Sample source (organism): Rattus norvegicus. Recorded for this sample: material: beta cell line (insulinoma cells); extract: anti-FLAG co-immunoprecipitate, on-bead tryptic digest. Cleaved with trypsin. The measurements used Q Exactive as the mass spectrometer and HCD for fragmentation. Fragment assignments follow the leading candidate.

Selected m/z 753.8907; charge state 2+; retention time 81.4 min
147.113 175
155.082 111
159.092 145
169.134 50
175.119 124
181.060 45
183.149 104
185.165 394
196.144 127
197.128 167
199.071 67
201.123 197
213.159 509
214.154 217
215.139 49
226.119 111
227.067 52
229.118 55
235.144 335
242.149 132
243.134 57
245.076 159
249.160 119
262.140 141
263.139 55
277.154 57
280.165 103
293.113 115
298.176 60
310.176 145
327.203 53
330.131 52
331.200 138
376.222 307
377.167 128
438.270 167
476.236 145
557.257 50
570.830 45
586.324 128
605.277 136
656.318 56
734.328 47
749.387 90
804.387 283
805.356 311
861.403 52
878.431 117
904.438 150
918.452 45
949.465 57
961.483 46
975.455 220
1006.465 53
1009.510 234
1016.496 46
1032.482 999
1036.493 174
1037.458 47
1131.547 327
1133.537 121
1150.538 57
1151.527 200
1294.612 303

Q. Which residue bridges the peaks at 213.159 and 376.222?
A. They sit 163.063 apart, and that matches tyrosine (Y) (residue mass 163.063).

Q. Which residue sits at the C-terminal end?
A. Lysine, symbol K.

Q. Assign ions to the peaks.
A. 1032.482 (y10), 213.159 (b2), 185.165 (a2), 235.144 (internal YV-CO), 1131.547 (y11), 805.356 (y7), 376.222 (b3), 1294.612 (y12), 975.455 (y9), 201.123 (internal EV-CO), 147.113 (y1), 476.236 (y4), 262.140 (y2), 605.277 (y5), 242.149 (internal GLA), 377.167 (y3), 249.160 (internal LY-CO), 277.154 (internal LY), 263.139 (internal YV), 229.118 (internal EV), 327.203 (internal VGGL), 330.131 (internal AEE)

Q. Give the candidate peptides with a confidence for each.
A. VLYVGGLAEEVDDK [high, 99%]